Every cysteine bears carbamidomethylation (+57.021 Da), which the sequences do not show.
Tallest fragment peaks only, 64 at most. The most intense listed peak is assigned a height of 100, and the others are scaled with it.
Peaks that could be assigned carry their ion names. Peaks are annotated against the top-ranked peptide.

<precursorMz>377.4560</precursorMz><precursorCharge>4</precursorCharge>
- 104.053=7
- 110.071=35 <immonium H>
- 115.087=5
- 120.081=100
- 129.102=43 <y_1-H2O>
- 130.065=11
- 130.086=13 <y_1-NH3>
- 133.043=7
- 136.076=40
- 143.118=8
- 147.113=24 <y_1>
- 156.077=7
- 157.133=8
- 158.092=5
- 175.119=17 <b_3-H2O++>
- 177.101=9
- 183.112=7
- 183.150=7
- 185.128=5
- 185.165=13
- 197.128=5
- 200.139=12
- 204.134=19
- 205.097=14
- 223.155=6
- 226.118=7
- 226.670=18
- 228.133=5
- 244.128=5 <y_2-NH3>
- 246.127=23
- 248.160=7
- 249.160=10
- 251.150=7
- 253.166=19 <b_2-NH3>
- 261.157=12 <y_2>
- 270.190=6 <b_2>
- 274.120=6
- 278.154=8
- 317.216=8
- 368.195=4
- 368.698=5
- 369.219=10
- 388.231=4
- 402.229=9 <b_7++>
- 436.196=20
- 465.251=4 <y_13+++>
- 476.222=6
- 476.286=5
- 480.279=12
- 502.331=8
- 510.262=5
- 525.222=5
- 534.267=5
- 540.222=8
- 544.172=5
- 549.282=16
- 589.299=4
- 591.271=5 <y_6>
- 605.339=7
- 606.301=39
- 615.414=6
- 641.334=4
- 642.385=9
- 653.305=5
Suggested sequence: LRPLDAHLAGSDNK, good, 90%
Modifications: none
Theoretical neutral mass: 1505.7950 Da
Precursor mass error: -0.1 ppm
Explained intensity: 25%
Cleavages seen: 6 of 13
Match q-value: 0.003

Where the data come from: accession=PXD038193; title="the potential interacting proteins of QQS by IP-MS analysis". The sample was prepared from Arabidopsis thaliana. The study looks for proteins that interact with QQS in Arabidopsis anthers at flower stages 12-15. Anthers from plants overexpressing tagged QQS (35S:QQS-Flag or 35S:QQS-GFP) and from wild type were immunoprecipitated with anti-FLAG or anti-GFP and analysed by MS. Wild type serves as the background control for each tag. Recorded for this sample: material: anthers; time: flower stage 12-15; genotype: QQS overexpression (35S:QQS-GFP); extract: anti-GFP immunoprecipitation. Digested with trypsin. Run on LTQ, fragmented with HCD.